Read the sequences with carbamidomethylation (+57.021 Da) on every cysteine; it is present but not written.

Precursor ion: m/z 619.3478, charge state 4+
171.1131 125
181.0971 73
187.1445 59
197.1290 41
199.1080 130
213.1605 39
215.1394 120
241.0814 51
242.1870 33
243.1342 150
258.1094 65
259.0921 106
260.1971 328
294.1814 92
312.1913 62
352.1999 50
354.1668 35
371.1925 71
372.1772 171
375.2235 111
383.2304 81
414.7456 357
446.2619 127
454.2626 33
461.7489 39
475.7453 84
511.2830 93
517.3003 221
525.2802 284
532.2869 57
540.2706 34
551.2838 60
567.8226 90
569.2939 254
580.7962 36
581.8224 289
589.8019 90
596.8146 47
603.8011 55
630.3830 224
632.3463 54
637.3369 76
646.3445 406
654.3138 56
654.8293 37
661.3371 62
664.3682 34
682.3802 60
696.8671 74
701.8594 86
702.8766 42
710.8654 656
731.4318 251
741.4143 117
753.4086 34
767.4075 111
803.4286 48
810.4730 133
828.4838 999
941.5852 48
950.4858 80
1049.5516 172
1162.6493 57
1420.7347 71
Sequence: LTHKHDAFVLEEILPTLAADLK
Match confidence: confident, 99%
Mods: none | Precursor mass error: +1.6 ppm | Share of listed intensity explained: 84% | Bonds covered: 15 of 21 | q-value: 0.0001 | Order not fixed by the main ion series: L1-T2, K4-F8, L21-K22
Peak annotations:
- 171.11: int. PT-CO
- 181.10: int. PT-H2O
- 187.14: a2
- 197.13: b2-H2O
- 199.11: int. PT
- 213.16: int. VL
- 215.14: b2
- 241.08: int. EE-H2O
- 242.19: y2-H2O
- 243.13: int. LE
- 258.11: int. AAD
- 259.09: int. EE
- 260.20: y2
- 294.18: int. LPT-H2O
- 312.19: int. LPT
- 352.20: b3
- 354.17: int. LEE-H2O
- 371.19: int. LAAD
- 372.18: int. LEE
- 375.22: y3
- 383.23: int. PTLA
- 414.75: y8^2
- 446.26: y4
- 475.75: b8^2
- 517.30: y5
- 525.28: b9^2
- 569.29: int. PTLAAD
- 581.82: b10^2
- 630.38: y6
- 637.34: b11-H2O^2
- 646.34: b11^2
- 701.86: b12-H2O^2
- 710.87: b12^2
- 731.43: y7
- 767.41: b13^2
- 810.47: y8-H2O
- 828.48: y8
- 950.49: b8
- 1049.55: b9
- 1162.65: b10
- 1420.73: b12

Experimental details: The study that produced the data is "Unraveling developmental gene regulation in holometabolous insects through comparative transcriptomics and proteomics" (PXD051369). The sample comes from Bombyx mori. Experimental condition: material: whole animal; time: egg, freshly laid (white); stage: egg. The digest was prepared with trypsin. How were the spectra acquired? On Orbitrap Exploris 480, using HCD.